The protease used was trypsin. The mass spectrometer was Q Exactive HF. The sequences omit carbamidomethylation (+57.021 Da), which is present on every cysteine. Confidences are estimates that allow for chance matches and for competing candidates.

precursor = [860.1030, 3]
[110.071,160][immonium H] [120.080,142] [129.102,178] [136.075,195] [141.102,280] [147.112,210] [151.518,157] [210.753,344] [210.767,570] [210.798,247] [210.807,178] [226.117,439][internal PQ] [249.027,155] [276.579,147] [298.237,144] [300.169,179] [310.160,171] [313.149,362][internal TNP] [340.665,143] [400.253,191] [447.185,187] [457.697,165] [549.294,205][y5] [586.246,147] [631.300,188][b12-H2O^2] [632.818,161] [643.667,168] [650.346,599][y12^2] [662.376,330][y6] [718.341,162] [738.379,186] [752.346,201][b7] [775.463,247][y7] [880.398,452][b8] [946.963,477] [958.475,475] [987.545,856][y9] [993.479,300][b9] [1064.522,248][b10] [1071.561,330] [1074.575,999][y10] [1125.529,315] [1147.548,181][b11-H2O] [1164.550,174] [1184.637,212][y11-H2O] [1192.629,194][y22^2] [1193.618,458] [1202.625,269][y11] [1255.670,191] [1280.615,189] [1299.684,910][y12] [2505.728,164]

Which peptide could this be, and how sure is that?
GHNGWVTQIATNPQSPDIILSSSR
Estimated confidence: 0.99